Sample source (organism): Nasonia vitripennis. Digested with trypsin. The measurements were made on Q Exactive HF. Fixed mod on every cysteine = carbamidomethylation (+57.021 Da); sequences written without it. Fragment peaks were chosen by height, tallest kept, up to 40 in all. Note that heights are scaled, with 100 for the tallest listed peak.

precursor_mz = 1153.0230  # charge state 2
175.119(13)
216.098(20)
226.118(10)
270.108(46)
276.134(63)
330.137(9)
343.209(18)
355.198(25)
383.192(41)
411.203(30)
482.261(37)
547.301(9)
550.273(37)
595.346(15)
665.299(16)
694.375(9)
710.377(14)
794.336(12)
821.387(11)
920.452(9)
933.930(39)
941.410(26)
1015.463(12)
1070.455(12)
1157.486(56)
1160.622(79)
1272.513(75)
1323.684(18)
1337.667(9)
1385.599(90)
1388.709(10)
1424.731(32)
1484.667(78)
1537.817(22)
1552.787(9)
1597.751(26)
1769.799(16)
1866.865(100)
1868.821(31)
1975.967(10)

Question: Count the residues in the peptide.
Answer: It contains 20 residues.

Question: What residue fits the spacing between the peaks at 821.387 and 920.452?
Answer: A gap of 99.065 fits valine (V), residue mass 99.068.

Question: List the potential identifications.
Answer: AGFYPGDIVIDSEFEDNFNR, secure

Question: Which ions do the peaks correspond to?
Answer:
175.119	y(1)
550.273	y(4)
665.299	y(5)
794.336	y(6)
941.410	y(7)
1070.455	y(8)
1157.486	y(9)
1272.513	y(10)
1385.599	y(11)
1484.667	y(12)
1597.751	y(13)
1769.799	y(15)
1866.865	y(16)
933.930	y(16)(2+)
1015.463	y(17)(2+)
276.134	b(3)
821.387	b(8)
920.452	b(9)
270.108	PGD internal
383.192	PGDI internal
482.261	PGDIV internal
595.346	PGDIVI internal

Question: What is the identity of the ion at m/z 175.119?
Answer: The ion y(1) accounts for m/z 175.119: the last residue (R), charge 1+.

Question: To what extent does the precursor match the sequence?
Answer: Error -0.9 ppm vs. calculated m/z 1153.0240.